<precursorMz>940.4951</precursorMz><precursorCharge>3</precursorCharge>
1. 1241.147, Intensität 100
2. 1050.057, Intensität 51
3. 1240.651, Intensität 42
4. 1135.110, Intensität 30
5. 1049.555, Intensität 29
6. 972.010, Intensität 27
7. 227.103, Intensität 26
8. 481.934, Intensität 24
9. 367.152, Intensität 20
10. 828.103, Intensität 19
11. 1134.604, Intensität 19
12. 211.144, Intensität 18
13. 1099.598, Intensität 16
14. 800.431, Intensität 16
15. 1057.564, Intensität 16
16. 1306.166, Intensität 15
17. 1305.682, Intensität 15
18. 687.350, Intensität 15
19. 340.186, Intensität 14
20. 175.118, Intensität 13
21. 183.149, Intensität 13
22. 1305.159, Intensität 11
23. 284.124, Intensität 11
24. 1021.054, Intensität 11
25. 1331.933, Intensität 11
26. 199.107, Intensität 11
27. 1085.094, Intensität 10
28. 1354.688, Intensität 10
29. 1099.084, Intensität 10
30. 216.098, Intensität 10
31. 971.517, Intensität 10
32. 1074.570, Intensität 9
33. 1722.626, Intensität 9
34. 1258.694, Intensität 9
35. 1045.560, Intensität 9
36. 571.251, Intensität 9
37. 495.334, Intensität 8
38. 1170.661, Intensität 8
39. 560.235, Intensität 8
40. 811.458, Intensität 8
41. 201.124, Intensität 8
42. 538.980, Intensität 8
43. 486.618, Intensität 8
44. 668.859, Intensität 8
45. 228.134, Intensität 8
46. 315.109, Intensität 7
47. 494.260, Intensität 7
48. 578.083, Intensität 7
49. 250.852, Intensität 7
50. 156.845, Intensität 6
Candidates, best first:
#1 IPEPDAVGVTIVLLTC(cam)SYRGQEFVR 90%
Modified residues: carbamidomethylation on C16; Calculated monoisotopic mass: 2818.4688 Da; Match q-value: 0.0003; Species: Drosophila melanogaster; Measured neutral mass: 2818.463 Da
Annotation: 175.118: y(1) +R; 971.517: y(16)(2+); 1021.054: y(17)(2+) +V; 1049.555: y(18)(2+) +G; 1099.084: y(19)(2+) +V; 1134.604: y(20)(2+) +A; 1240.651: y(22)(2+) +PD; 1305.159: y(23)(2+) +E; 211.144: b(2) +IP; 340.186: b(3) +E; 1074.570: b(11)-18; 183.149: a(2); 228.134: int AVG; 284.124: int PDA; 1050.057: y(18)(2+) isotope; 1135.110: y(20)(2+) isotope; 1241.147: y(22)(2+) isotope

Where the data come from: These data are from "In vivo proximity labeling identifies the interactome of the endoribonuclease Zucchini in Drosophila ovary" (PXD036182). This one is from Drosophila melanogaster. Sample details: material: ovary; extract: streptavidin-enriched biotinylated peptides. The enzyme used for digestion was trypsin. Tandem mass spectra were obtained on Orbitrap Eclipse by means of HCD fragmentation.